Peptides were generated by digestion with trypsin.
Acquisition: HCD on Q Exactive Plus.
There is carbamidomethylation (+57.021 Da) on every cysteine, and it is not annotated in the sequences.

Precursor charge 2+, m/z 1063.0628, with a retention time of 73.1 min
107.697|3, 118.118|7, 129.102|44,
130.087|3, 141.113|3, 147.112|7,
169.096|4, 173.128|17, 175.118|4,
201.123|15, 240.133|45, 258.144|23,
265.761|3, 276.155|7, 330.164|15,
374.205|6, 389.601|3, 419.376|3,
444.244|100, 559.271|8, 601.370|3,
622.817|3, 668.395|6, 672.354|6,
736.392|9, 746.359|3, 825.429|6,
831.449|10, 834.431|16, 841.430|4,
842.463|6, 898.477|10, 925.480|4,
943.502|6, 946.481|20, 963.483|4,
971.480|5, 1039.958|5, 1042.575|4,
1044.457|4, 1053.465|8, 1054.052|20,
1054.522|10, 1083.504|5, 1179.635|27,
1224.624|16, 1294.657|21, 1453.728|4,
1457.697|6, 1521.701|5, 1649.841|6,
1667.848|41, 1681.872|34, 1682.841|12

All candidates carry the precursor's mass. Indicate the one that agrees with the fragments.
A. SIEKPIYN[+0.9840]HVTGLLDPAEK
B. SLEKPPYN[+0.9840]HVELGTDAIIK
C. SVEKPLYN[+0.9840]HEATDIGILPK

Answer: A
The b and y ions that match come to 21 for A, 6 for B and 4 for C.

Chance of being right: 99%
Marked peaks: 147.112 y1; 276.155 y2; 444.244 y4; 559.271 y5; 672.354 y6; 842.463 y8; 943.502 y9; 1042.575 y10; 1179.635 y11; 1294.657 y12; 1667.848 y15; 834.431 y15++; 898.477 y16++; 201.123 b2; 330.164 b3; 668.395 b6; 831.449 b7; 946.481 b8; 1681.872 b15; 841.430 b15++; 925.480 b17++; 129.102 y1-H2O; 130.087 y1-NH3; 258.144 y2-H2O; 825.429 y8-NH3; 1649.841 y15-H2O; 173.128 a2; 1054.052 precursor-H2O++; 169.096 int PA; 374.205 int PIY